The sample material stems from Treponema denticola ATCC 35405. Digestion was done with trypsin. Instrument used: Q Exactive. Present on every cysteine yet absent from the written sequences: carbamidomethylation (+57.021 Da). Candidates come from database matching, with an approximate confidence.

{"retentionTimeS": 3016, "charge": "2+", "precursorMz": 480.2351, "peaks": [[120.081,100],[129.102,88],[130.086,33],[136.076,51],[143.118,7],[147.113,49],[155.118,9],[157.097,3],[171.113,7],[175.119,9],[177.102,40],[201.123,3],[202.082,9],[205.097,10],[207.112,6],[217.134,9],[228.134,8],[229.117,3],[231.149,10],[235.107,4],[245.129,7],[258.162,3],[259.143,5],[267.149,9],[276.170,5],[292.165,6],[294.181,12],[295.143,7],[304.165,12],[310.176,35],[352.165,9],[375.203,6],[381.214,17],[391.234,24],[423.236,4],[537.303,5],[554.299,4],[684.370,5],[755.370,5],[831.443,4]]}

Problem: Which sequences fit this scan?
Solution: GFSNYPFK (confidence 98%)

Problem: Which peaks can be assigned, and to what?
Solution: 120.08: imm F | 129.10: y1-H2O | 130.09: y1-NH3 | 136.08: imm Y | 147.11: y1 | 177.10: a2 | 202.08: SN internal | 205.10: b2 | 207.11: FS-CO internal | 217.13: PF-CO internal | 235.11: FS internal | 245.13: PF internal | 276.17: y2-H2O | 294.18: y2 | 391.23: y3 | 554.30: y4 | 755.37: y6

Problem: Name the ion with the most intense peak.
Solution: The signal at m/z 120.081 corresponds to imm F, namely the immonium ion of phenylalanine.

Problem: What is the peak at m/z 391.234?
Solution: The peak at m/z 391.234 is y3: the last 3 residues (PFK), charge 1+.

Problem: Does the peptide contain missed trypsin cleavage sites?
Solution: No site was missed.

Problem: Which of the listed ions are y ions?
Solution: y1, y2, y3, y4 and y6.